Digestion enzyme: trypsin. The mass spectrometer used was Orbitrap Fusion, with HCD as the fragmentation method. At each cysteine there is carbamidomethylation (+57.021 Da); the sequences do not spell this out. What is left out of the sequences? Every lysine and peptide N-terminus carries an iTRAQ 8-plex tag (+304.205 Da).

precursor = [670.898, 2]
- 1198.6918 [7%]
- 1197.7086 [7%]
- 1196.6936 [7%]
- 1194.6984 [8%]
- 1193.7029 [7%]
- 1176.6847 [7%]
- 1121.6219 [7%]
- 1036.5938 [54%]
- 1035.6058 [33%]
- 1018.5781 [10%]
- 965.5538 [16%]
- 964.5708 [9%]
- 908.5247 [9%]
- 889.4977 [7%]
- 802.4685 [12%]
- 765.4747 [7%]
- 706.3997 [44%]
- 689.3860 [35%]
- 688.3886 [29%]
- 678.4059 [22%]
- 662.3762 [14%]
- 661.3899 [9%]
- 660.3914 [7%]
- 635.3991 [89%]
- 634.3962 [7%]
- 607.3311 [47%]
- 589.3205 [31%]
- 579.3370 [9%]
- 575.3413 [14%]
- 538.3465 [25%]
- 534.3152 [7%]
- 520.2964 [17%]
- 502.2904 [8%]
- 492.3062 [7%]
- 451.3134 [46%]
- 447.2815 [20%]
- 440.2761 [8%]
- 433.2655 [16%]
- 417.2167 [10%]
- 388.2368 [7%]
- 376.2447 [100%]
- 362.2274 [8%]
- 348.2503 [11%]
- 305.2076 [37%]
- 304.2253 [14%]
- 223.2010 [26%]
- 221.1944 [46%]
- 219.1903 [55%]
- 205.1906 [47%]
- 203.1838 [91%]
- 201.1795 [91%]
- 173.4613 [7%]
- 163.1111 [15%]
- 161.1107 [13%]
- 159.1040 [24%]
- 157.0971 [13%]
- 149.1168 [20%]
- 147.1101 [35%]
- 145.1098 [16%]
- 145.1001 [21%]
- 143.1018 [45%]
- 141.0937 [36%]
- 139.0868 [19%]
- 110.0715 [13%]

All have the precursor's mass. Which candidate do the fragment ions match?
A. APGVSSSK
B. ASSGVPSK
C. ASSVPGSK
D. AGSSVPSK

The answer is AGSSVPSK, option D.

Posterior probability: 99%
Assignments: y1+ at 451.3134, y2+ at 538.3465, y3+ at 635.3991, y6+ at 908.5247, y7+ at 965.5538, b1+ at 376.2447, b2+ at 433.2655, b3+ at 520.2964, b4+ at 607.3311, b5+ at 706.3997, b3-H2O+ at 502.2904, b4-H2O+ at 589.3205, b5-H2O+ at 688.3886, a1+ at 348.2503, a3+ at 492.3062, a4+ at 579.3370, a5+ at 678.4059, precursor-NH3++ at 662.3762, intact tag at 305.2076